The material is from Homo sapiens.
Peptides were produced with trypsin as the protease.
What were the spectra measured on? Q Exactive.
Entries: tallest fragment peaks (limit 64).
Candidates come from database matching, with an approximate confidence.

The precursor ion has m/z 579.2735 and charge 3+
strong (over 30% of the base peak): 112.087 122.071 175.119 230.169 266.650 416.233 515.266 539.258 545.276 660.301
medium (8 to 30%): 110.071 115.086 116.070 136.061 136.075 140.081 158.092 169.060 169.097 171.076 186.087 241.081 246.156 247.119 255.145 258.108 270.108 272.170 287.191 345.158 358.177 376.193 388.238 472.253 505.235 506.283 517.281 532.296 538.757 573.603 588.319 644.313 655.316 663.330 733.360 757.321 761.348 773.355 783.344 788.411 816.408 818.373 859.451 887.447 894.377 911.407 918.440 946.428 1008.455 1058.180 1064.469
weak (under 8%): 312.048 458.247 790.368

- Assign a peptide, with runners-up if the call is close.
    (+229.16)-GEEDTGQEEGGSRR	0.99

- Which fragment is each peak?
  imm. R-NH3 112.087 | y1-NH3 158.092 | y1 175.119 | int. GQ 186.087 | tag ion 230.169 | int. QE 258.108 | y5++ 266.650 | b1 287.191 | a2 388.238 | b2 416.233 | y4-NH3 458.247 | y5-NH3 515.266 | a3 517.281 | y5 532.296 | y10++ 538.757 | b3 545.276 | y6-NH3 644.313 | b4 660.301 | b5 761.348 | y7-NH3 773.355 | b6 818.373 | y8 918.440 | b7 946.428

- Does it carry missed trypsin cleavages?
  Cleavage did not occur after R13; the total is 1.

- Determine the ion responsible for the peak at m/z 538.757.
  You are looking at y10++ at m/z 538.757, which corresponds to the last 10 residues (TGQEEGGSRR), charge 2+.

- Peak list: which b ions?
  b1, b2, b3, b4, b5, b6 and b7.